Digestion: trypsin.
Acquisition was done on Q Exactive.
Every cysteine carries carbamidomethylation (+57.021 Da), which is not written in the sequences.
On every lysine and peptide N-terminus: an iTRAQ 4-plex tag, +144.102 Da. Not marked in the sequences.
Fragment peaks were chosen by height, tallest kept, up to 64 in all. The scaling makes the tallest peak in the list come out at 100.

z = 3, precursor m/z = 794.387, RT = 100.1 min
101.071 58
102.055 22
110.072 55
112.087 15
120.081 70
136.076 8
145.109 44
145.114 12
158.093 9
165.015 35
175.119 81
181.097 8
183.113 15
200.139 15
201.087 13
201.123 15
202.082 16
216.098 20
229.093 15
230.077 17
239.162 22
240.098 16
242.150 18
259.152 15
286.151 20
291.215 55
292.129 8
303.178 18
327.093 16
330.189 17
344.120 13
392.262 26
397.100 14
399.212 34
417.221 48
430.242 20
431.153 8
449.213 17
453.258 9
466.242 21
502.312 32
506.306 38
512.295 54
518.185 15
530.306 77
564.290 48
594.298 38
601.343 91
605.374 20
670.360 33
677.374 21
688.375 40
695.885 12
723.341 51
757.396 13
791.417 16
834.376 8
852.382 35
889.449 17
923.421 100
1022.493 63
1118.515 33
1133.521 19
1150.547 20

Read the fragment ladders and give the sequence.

For precursor m/z 794.387 and charge 3+: neutral mass 2380.139 Da.

y fragments, read from the C-terminus, starting with one water and one proton (19.018):
y1 175.119: +156.101 = R
y2 303.178: +128.059 = Q
y3 466.242: +163.064 = Y
y4 594.298: +128.056 = Q
y5 723.341: +129.043 = E
y6 852.382: +129.041 = E
y7 923.421: +71.039 = A
y8 1022.493: +99.072 = V
y9 1150.547: +128.054 = Q
Spacing between the final y ion and MH+: 1230.60 = a gap, left open

b series read N-terminus first; origin at a proton (1.007):
b1 259.152: +258.145 = N with the terminal +144.10
b2 330.189: +71.037 = A
b3 417.221: +87.032 = S
b4 530.306: +113.085 = L/I
b5 601.343: +71.037 = A
b6 688.375: +87.032 = S
b8 889.449: +201.074 = a gap that could be N + S
b10 1118.515: +229.066 = a gap that could be D + N

From b 1118.515, y 1150.547 and the neutral mass: 113.09 = L/I

Result: NASLAS[201.074][229.066]LQVAEEQYQR, incomplete where a mass is shown. L is written for L/I.

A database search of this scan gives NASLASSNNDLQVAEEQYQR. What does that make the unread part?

Gap 201.074 -> SN (201.075)
Gap 229.066 -> ND (229.070)
Calculated mass 2380.138 Da; observed 2380.139 Da.

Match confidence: 0.99
Peak assignments:
m/z 175.119: y1
m/z 303.178: y2
m/z 466.242: y3
m/z 594.298: y4
m/z 723.341: y5
m/z 852.382: y6
m/z 923.421: y7
m/z 1022.493: y8
m/z 1150.547: y9
m/z 259.152: b1
m/z 330.189: b2
m/z 417.221: b3
m/z 530.306: b4
m/z 601.343: b5
m/z 688.375: b6
m/z 889.449: b8
m/z 1118.515: b10
m/z 158.093: y1-NH3
m/z 286.151: y2-NH3
m/z 449.213: y3-NH3
m/z 834.376: y6-H2O
m/z 1133.521: y9-NH3
m/z 399.212: b3-H2O
m/z 512.295: b4-H2O
m/z 670.360: b6-H2O
m/z 757.396: b7-H2O
m/z 502.312: a4
m/z 183.113: internal SL-H2O
m/z 201.087: internal AE
m/z 201.123: internal SL
m/z 202.082: internal SN
m/z 229.093: internal NN
m/z 230.077: internal ND
m/z 242.150: internal LQ
m/z 292.129: internal QY
m/z 344.120: internal NND
m/z 431.153: internal SNND
m/z 101.071: immonium Q
m/z 102.055: immonium E
m/z 112.087: immonium R-NH3
m/z 136.076: immonium Y
m/z 145.109: cleaved tag